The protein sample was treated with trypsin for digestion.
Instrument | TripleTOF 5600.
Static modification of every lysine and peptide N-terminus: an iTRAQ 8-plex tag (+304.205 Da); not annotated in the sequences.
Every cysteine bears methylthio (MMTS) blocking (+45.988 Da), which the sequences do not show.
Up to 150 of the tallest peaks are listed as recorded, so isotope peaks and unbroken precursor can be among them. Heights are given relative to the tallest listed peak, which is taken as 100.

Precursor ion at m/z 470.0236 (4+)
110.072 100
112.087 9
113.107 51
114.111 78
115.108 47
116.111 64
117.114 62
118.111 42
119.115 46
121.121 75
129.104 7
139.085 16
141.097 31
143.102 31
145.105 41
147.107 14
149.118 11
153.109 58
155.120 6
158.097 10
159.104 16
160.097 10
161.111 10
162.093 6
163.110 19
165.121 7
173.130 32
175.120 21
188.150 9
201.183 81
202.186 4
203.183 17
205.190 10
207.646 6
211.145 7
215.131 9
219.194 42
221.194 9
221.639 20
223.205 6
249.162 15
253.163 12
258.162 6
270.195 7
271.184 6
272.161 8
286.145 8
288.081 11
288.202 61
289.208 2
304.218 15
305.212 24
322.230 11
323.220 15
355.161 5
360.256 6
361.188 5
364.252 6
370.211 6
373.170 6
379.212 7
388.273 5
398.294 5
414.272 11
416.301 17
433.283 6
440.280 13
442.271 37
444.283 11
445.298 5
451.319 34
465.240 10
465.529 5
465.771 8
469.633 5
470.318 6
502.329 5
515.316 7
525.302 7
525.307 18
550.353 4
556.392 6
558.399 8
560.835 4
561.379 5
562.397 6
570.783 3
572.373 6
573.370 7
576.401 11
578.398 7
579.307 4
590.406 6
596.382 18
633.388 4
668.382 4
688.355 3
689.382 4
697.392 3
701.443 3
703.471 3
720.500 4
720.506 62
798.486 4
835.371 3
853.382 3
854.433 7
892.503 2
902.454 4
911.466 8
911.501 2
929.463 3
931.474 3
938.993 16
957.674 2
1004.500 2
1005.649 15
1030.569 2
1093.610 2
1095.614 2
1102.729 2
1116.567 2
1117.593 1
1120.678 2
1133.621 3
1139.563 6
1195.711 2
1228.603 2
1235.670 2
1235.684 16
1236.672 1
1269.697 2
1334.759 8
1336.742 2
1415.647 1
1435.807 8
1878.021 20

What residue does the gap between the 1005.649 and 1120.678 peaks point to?
Gap of 115.029 observed, consistent with residue mass 115.027 for aspartate (D).

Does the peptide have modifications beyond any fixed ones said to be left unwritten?
No.

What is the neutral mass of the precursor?
First m/z − 1.00728, then × 4: 1876.065 Da.

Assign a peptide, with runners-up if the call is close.
1. HTVDDGLDIRK, very strong

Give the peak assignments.
110.072 imm. H | 112.087 imm. R-NH3 | 113.107 reporter | 114.111 reporter | 115.108 reporter | 116.111 reporter | 117.114 reporter | 118.111 reporter | 119.115 reporter | 121.121 reporter | 221.639 b1++ | 272.161 b2++ | 288.081 int DDG | 304.218 y2++ | 305.212 cleaved tag | 370.211 b4-H2O++ | 379.212 b4++ | 414.272 a1 | 442.271 b1 | 451.319 y1 | 465.240 b6++ | 465.529 parent-H2O++++ | 465.771 parent-NH3++++ | 515.316 a2 | 525.307 b2-H2O | 560.835 y7++ | 703.471 y3-NH3 | 720.506 y3 | 854.433 b5-H2O | 911.466 b6-H2O | 929.463 b6 | 1005.649 y6 | 1120.678 y7 | 1139.563 b8-H2O | 1235.684 y8 | 1334.759 y9 | 1435.807 y10

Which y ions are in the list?
y1, y2, y3, y6, y7, y8, y9 and y10.

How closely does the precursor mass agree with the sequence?
Using the theoretical m/z of 470.0230, one obtains an error of +1.3 ppm.

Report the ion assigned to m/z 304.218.
Ion: y2++. m/z: 304.218. Corresponds to the last 2 residues (RK), charge 2+.

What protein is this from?
Cullin-associated NEDD8-dissociated protein 1 (CAND1, Q86VP6), residues 1073 to 1083.